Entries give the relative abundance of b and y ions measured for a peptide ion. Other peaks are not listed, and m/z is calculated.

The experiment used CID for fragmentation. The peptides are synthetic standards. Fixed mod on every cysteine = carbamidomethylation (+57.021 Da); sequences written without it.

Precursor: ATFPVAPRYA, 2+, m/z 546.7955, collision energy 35
320.160 30 b3
387.219 879 y7²⁺
417.213 20 b4
460.753 999 y8²⁺
502.272 40 b9²⁺
506.272 240 y4
511.277 10 y9²⁺
516.282 70 b5
577.309 160 y5
587.319 130 b6
676.378 60 y6
684.372 10 b7
773.430 729 y7
920.499 30 y8

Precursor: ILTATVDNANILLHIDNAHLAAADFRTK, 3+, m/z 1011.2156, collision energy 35
328.223 22 b3
369.201 22 y6²⁺
399.260 22 b4
404.262 11 y3
500.308 22 b5
551.330 404 y4
565.309 34 y10²⁺
599.376 22 b6
600.828 34 y11²⁺
657.849 56 y12²⁺
666.357 56 y5
714.403 45 b7
715.363 112 y13²⁺
737.394 67 y6
745.422 11 b14²⁺
771.905 101 y14²⁺
801.964 34 b15²⁺
808.431 90 y7
828.446 56 b8
840.434 269 y15²⁺
879.468 292 y8
896.976 180 y16²⁺
899.483 67 b9
916.499 67 b17²⁺
952.018 22 b18²⁺
953.518 112 y17²⁺
992.552 146 y9
1020.547 79 b19²⁺
1067.082 202 y19²⁺
1077.089 90 b20²⁺
1102.600 236 y20²⁺
1112.608 180 b21²⁺
1126.610 67 b11
1129.611 67 y10
1148.126 79 b22²⁺
1159.622 483 y21²⁺
1183.645 79 b23²⁺
1200.648 45 y11
1217.135 999 y22²⁺
1239.694 22 b12
1241.158 572 b24²⁺
1266.670 673 y23²⁺
1314.691 157 y12
1317.193 774 y24²⁺
1352.778 314 b13
1392.743 34 b26²⁺
1403.236 505 y26²⁺
1429.718 34 y13
1443.267 45 b27²⁺
1489.837 34 b14
1602.921 34 b15
1679.861 34 y15
1717.948 34 b16
1903.028 34 b18

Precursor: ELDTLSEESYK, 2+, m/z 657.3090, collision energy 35
243.134 20 b2
310.176 30 y2
358.161 10 b3
397.208 110 y3
459.209 30 b4
478.732 20 y8²⁺
526.251 160 y4
536.246 320 y9²⁺
572.293 90 b5
592.788 20 y10²⁺
742.325 999 y6
855.409 230 y7
917.410 10 b8
956.457 80 y8
1071.484 130 y9

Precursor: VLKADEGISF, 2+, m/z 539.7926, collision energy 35
166.086 130 y1
213.160 80 b2
253.118 669 y2
341.255 30 b3
366.202 10 y3
412.292 20 b4
413.737 20 b8²⁺
423.224 40 y4
457.253 200 b9²⁺
527.319 70 b5
552.266 30 y5
656.361 100 b6
667.293 20 y6
713.383 40 b7
738.330 90 y7
826.467 999 b8
866.425 310 y8
913.499 260 b9
979.509 20 y9

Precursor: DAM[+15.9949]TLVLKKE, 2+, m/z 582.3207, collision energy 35
187.071 40 b2
276.155 300 y2
334.107 80 b3
404.250 260 y3
415.771 50 y7²⁺
435.154 120 b4
444.747 90 b8²⁺
489.289 410 y8²⁺
508.794 110 b9²⁺
517.334 559 y4
524.807 999 y9²⁺
548.238 200 b5
616.403 480 y5
647.307 350 b6
729.487 240 y6
760.391 270 b7
830.535 380 y7
888.486 50 b8
977.570 60 y8
1016.581 90 b9

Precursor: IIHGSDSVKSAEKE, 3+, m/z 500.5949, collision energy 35
148.060 46 y1
227.175 70 b2
276.155 70 y2
346.185 93 y6²⁺
364.234 163 b3
395.719 23 y7²⁺
421.256 70 b4
439.235 256 y8²⁺
469.259 93 b9²⁺
476.235 93 y4
540.264 46 y10²⁺
563.267 325 y5
568.775 627 y11²⁺
612.815 93 b12²⁺
623.315 116 b6
637.305 999 y12²⁺
676.862 256 b13²⁺
691.362 70 y6
693.847 116 y13²⁺
710.347 46 b7
809.415 46 b8

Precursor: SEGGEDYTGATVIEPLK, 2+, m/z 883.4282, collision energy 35
274.103 24 b3
331.125 36 b4
357.250 357 y3
460.167 71 b5
464.279 12 y9²⁺
486.292 416 y4
575.194 131 b6
596.335 36 y11²⁺
599.376 369 y5
653.848 59 y12²⁺
698.445 440 y6
718.369 95 y13²⁺
738.258 226 b7
746.880 48 y14²⁺
775.391 428 y15²⁺
799.492 476 y7
839.305 416 b8
870.529 214 y8
896.327 36 b9
927.551 904 y9
967.364 155 b10
1028.599 999 y10
1068.412 166 b11
1167.480 131 b12
1191.662 416 y11
1280.564 285 b13
1306.689 428 y12
1409.607 333 b14
1435.731 107 y13
1492.753 48 y14
1506.659 12 b15
1549.774 95 y15
1619.744 83 b16

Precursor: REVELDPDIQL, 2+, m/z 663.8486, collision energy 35
260.160 160 y2
373.245 20 y3
385.219 20 b3
477.730 40 b8²⁺
488.271 20 y4
514.262 70 b4
534.272 440 b9²⁺
585.324 400 y5
598.301 999 b10²⁺
627.346 270 b5
700.351 150 y6
742.373 519 b6
813.435 20 y7
839.426 20 b7
942.478 20 y8
954.453 180 b8
1067.537 599 b9
1195.595 20 b10

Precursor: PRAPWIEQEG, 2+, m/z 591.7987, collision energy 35
205.082 50 y2
254.161 130 b2
325.198 80 b3
333.140 90 y3
361.211 20 b6²⁺
422.251 20 b4
425.732 110 b7²⁺
462.183 100 y4
489.761 300 b8²⁺
543.272 10 y9²⁺
554.283 799 b9²⁺
575.267 100 y5
608.330 290 b5
721.414 999 b6
761.346 30 y6
850.457 599 b7
858.399 100 y7
929.436 110 y8
978.516 360 b8